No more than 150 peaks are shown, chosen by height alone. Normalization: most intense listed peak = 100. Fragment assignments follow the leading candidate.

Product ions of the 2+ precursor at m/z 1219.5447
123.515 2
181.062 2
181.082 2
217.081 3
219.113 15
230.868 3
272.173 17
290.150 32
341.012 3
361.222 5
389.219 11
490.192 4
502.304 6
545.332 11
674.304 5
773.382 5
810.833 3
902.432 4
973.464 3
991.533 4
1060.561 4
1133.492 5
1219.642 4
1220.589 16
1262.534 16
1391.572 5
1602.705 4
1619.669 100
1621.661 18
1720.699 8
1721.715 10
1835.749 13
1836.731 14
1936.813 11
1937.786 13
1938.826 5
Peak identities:
- y2 +PR, 272.173
- y6, 674.304
- y7 +V, 773.382
- y8 +E, 902.432
- y9 +A, 973.464
- y10 +C[Carbamidomethyl], 1133.492
- y11 +E, 1262.534
- y12 +E, 1391.572
- y14 +PM, 1619.669
- y15 +T, 1720.699
- y16 +D, 1835.749
- y17 +T, 1936.813
- b2 +AF, 219.113
- b3 +A, 290.150
- b4 +V, 389.219
- b5 +L, 502.304
- a4, 361.222
- internal TD, 217.081
- y15 M+1, 1721.715
Ranking: {"AFAVLTDTPMEEC[Carbamidomethyl]AEVESGEPR": "99%"}
Mods: carbamidomethylation on C13
Monoisotopic mass: 2437.0777 Da
Mass error: -1.2 ppm
Share of listed intensity explained: 71%
Backbone bonds with an ion: 15 of 21
Source protein: Fatty acid synthase (LOC113498344, A0A7E5W0P0)
Residues: 482-503
Protein's organism: Trichoplusia ni
Observed mass: 2437.075 Da

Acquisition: Species listed for the study: Spodoptera frugiperda and Trichoplusia ni. Sample conditions: strain: High Five; material: cells; extract: tryptic peptides, high pH reversed-phase prefractionated; method: MaxQuant Andromeda peak list, HCD FTMS. enzyme=trypsin. Fragment peaks have been charge-reduced to 1+ wherever their charge could be determined.